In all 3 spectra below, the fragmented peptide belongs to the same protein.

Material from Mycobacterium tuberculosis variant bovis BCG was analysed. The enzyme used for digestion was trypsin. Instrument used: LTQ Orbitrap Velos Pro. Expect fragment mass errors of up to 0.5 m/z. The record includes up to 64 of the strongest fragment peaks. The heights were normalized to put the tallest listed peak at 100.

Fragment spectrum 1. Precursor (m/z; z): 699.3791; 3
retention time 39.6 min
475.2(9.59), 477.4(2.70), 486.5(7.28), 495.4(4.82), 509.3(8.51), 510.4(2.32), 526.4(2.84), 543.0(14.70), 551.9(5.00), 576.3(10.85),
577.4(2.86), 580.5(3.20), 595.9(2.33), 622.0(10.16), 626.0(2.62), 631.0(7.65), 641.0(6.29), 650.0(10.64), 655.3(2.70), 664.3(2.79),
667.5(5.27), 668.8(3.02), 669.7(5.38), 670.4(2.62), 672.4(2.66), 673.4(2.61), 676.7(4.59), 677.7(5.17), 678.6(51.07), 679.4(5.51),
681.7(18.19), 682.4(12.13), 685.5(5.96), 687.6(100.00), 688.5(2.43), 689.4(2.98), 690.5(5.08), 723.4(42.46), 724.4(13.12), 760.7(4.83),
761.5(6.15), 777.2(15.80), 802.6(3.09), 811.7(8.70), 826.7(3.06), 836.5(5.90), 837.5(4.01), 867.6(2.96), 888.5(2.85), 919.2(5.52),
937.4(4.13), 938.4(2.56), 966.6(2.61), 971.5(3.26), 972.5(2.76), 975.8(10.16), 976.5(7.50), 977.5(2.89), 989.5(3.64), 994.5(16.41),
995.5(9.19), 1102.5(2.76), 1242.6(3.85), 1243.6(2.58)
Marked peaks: 475.2 (y4); 509.3 (b5-17); 510.4 (b5-17 M+1); 526.4 (b5); 543.0 (b10-18^2); 576.3 (y5); 577.4 (y5 M+1); 622.0 (b12-18^2); 678.6 (b13-18^2); 687.6 (b13^2); 689.4 (b6); 723.4 (y6); 724.4 (y6 M+1); 777.2 (y14-18^2); 811.7 (b15^2); 836.5 (y7); 837.5 (y7 M+1); 888.5 (b8); 937.4 (y8); 938.4 (y8 M+1); 971.5 (b9-18); 975.8 (b18^2 or y18-18^2); 989.5 (b9); 994.5 (y9); 995.5 (y9 M+1); 1102.5 (b10); 1242.6 (b12-18)
Putative IDs:
1. QLANVYAQTLGTIFTEQAK	90%

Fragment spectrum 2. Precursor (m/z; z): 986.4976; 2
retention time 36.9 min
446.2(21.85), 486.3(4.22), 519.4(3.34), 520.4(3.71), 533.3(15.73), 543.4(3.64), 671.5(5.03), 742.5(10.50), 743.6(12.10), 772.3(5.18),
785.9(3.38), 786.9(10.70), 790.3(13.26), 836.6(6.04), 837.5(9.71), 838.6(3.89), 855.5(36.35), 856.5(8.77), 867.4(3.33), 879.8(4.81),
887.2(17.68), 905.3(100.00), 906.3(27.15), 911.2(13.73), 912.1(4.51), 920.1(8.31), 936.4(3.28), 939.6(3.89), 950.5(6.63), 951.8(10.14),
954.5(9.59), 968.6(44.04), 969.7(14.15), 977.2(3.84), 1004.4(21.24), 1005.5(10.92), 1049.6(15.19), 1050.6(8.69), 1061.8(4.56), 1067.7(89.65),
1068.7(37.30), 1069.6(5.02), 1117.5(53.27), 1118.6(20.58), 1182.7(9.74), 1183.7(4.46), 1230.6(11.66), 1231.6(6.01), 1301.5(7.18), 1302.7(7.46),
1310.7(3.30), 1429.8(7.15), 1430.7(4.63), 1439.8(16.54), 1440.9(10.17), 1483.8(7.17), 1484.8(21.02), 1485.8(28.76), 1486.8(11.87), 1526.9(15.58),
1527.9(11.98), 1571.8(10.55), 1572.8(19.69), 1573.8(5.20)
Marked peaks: 446.2 (y4); 533.3 (y5); 543.4 (b6); 671.5 (b7); 742.5 (b8); 772.3 (y7-18); 790.3 (y7); 837.5 (b9-18); 855.5 (b9); 856.5 (b9 M+1); 905.3 (y8); 906.3 (y8 M+1); 950.5 (b10-18); 968.6 (b10); 969.7 (b10 M+1); 1004.4 (y9); 1005.5 (y9 M+1); 1049.6 (b11-18); 1067.7 (b11); 1068.7 (b11 M+1); 1117.5 (y10); 1118.6 (y10 M+1); 1182.7 (b12); 1183.7 (b12 M+1); 1230.6 (y11); 1231.6 (y11 M+1); 1310.7 (b13); 1429.8 (y13); 1430.7 (y13 M+1); 1439.8 (b14); 1440.9 (b14 M+1); 1526.9 (b15); 1527.9 (b15 M+1)
Putative IDs:
1. ITGSALQALLVDQESPQSD	99%

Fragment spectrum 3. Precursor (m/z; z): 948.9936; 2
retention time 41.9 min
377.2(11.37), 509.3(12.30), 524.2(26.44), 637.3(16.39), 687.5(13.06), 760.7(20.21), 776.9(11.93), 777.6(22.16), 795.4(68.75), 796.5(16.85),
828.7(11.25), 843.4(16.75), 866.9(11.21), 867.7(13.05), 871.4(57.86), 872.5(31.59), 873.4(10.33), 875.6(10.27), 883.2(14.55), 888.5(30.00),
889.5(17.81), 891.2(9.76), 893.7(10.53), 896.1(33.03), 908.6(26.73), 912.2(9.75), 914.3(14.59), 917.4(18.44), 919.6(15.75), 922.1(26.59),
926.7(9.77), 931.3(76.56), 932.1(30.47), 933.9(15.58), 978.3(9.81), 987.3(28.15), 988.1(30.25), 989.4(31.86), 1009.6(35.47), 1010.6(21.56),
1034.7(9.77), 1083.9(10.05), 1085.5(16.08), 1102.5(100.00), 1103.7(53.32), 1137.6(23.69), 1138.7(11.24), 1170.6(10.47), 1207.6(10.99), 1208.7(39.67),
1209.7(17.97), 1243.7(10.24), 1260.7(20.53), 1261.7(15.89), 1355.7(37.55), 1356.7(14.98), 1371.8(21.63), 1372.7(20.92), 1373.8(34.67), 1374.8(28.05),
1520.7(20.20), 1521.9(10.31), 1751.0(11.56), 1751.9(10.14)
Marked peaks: 377.2 (y3); 509.3 (b5-17); 524.2 (y4); 637.3 (y5); 795.4 (y7); 796.5 (y7 M+1); 871.4 (b8-17); 872.5 (b8-17 M+1); 888.5 (b8); 889.5 (b8 M+1); 908.6 (y8); 989.4 (b9); 1009.6 (y9); 1010.6 (y9 M+1); 1085.5 (b10-17); 1102.5 (b10); 1103.7 (b10 M+1); 1137.6 (y10); 1138.7 (y10 M+1); 1208.7 (y11); 1209.7 (y11 M+1); 1243.7 (b12-17); 1260.7 (b12); 1261.7 (b12 M+1); 1355.7 (b13-18); 1371.8 (y12); 1372.7 (y12 M+1); 1373.8 (b13); 1374.8 (b13 M+1); 1520.7 (b14); 1521.9 (b14 M+1); 1751.0 (b16)
Putative IDs:
1. QLANVYAQTLGTIFTEQ	99%

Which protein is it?
Proteasome subunit alpha (prcA, P9WHU1).

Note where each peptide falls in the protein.
QLANVYAQTLGTIFTEQ (98-114), QLANVYAQTLGTIFTEQAK (98-116), ITGSALQALLVDQESPQSD (225-243).

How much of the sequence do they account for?
They cover 38 of 248 residues (15%).